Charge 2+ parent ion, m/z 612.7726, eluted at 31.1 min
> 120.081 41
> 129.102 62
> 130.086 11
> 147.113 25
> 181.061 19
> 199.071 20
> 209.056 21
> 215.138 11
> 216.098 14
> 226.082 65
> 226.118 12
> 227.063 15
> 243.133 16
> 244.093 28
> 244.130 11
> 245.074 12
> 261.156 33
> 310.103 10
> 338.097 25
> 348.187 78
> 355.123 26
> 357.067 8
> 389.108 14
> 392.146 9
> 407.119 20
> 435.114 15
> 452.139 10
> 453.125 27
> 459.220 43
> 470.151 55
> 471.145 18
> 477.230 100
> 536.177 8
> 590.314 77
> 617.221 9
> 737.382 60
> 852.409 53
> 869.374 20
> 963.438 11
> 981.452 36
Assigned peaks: [(477.230, "y_4"), (348.187, "y_3"), (590.314, "y_5"), (226.082, "b_2-H2O"), (129.102, "y_1-H2O"), (737.382, "y_6"), (470.151, "b_4-H2O"), (852.409, "y_7"), (459.220, "y_4-H2O"), (120.081, "immonium F"), (981.452, "y_8"), (261.156, "y_2"), (244.093, "b_2"), (355.123, "b_3-H2O"), (147.113, "y_1"), (243.133, "internal IE"), (227.063, "b_2-NH3"), (216.098, "a_2"), (245.074, "internal ED"), (215.138, "internal IE-CO"), (963.438, "y_8-H2O"), (130.086, "y_1-NH3"), (244.130, "y_2-NH3"), (392.146, "internal EDF"), (617.221, "b_5-H2O")]
Proposed peptides: {"ENEDFIESNK": "very high"}
Monoisotopic mass: 1223.5306 Da
Mass error: +0.0 ppm
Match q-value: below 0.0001
Source protein: Hephaestin (cp, A0A8C4EIT7)
Order taken from the database: E1-N2

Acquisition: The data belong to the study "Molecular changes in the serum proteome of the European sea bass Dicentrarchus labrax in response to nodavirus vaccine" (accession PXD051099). organism=Dicentrarchus labrax. Sample conditions: material: blood serum. Digestion protease: trypsin. The instrument in this experiment was Orbitrap Exploris 480.